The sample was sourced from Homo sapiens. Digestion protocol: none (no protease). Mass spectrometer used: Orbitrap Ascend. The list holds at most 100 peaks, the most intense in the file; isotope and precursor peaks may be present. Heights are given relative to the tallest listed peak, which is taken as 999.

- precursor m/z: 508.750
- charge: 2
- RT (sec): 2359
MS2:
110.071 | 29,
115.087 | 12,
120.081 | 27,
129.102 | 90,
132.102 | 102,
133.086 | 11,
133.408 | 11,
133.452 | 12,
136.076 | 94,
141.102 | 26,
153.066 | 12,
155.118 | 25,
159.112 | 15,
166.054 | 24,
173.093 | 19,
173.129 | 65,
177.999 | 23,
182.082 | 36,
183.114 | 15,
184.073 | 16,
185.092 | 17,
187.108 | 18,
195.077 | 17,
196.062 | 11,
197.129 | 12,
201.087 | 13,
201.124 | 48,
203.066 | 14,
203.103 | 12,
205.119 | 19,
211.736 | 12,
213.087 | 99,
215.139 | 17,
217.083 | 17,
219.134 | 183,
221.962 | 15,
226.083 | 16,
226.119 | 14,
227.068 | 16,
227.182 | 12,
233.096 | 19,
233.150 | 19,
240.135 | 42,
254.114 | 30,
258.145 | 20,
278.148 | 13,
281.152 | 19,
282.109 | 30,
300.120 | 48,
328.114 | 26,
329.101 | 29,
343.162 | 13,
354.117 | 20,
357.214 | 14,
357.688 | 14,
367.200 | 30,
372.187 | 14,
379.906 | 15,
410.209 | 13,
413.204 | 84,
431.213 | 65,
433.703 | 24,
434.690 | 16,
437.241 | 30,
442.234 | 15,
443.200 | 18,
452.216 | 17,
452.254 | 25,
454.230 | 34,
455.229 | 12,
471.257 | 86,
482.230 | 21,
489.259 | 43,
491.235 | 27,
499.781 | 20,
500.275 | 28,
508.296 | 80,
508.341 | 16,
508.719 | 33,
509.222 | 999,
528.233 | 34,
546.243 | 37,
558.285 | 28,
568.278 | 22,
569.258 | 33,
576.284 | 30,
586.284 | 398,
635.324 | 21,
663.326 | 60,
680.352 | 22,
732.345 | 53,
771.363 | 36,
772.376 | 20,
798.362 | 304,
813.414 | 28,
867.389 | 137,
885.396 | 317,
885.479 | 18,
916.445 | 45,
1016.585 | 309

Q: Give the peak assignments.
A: 132.102 = y1 +L, 219.134 = y2 +S, 431.213 = y4 +PD, 546.243 = y5 +D, 258.145 = b2 +KE, 372.187 = b3 +N, 471.257 = b4 +V, 586.284 = b5 +D, 798.362 = b7 +PD, 885.396 = b8 +S, 443.200 = b8++, 201.124 = y2-H2O, 413.204 = y4-H2O, 528.233 = y5-H2O, 240.135 = b2-H2O, 454.230 = b4-NH3, 568.278 = b5-H2O, 569.258 = b5-NH3, 867.389 = b8-H2O, 434.690 = b8-NH3++, 558.285 = a5, 185.092 = int. DP-CO, 203.066 = int. DS, 213.087 = int. DP, 282.109 = int. PDS-H2O, 300.120 = int. PDS, 328.114 = int. DPD, 343.162 = int. ENV, 455.229 = b4-NH3 iso1

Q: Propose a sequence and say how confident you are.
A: KENVDPDSL (confidence 99%)

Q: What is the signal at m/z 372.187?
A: Assignment for m/z 372.187: b3, i.e. the first 3 residues (KEN), charge 1+.

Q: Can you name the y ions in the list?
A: y1, y2, y4 and y5.

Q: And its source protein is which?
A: Schlafen family member 11 (SLFN11, Q7Z7L1), residues 262 to 270.

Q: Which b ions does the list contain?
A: b2, b3, b4, b5, b7 and b8.